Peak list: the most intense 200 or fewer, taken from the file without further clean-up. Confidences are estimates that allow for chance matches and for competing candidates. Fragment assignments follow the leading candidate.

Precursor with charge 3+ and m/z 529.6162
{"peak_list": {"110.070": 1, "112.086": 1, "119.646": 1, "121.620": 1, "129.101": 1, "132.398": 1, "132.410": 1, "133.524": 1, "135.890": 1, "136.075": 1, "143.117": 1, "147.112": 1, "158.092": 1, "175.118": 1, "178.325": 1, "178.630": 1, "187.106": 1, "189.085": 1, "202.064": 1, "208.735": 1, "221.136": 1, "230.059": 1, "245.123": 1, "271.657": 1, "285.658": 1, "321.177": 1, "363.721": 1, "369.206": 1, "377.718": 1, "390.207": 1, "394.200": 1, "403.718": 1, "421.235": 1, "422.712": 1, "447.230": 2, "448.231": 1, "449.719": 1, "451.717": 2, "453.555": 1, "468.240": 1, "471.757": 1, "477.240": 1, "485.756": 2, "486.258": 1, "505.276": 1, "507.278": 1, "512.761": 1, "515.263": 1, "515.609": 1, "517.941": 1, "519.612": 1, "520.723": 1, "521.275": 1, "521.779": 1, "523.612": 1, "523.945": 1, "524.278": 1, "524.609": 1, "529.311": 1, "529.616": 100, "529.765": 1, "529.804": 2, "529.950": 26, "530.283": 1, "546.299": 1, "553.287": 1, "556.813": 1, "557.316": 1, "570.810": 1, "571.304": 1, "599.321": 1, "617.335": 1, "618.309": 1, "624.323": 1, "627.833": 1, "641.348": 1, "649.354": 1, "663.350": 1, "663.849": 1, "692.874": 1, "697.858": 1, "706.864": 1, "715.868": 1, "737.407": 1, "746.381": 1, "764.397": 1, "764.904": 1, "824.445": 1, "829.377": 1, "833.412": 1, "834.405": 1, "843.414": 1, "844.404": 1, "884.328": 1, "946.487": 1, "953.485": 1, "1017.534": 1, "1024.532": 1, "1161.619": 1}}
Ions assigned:
  175.12 y1
  390.21 y4
  447.23 y5
  546.30 y6
  617.34 y7
  746.38 y8
  833.41 y9
  946.49 y10
  1017.53 y11
  715.87 y15^2
  221.14 b4^2
  285.66 b5^2
  641.35 b6
  321.18 b6^2
  377.72 b7^2
  421.24 b8^2
  485.76 b9^2
  521.28 b10^2
  570.81 b11^2
  599.32 b12^2
  627.83 b13^2
  663.35 b14^2
  706.86 b15^2
  158.09 y1-NH3
  245.12 y2-NH3
  553.29 b5-NH3
  624.32 b6-NH3
  737.41 b7-NH3
  369.21 b7-NH3^2
  824.45 b8-NH3
  953.49 b9-NH3
  477.24 b9-NH3^2
  512.76 b10-NH3^2
  697.86 b15-H2O^2
  523.61 precursor-H2O^3
  529.62 precursor^3
  112.09 imm R-NH3
  448.23 y5 iso1
  486.26 b9^2 iso1
  521.78 b10^2 iso1
  523.95 precursor-H2O^3 iso1
  524.28 precursor-H2O^3 iso2
  529.95 precursor^3 iso1
  530.28 precursor^3 iso2
  663.85 b14^2 iso1
Proposed peptide: RRAGEALSEAVGGASR 99%
Modifications: none | Molecular formula: C63H111N25O23 | Precursor mass error: -1.1 ppm | Intensity explained: 90% | Measured neutral mass: 1585.827 Da

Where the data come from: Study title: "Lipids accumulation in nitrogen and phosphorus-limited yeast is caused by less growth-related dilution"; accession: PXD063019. The study covers Yarrowia lipolytica and Rhodotorula toruloides. Conditions of this sample: strain: IFO0880; material: cells; method: label-free data-dependent acquisition, Orbitrap Fusion Lumos. Protein digestion was performed with trypsin. Ions fragmented via HCD.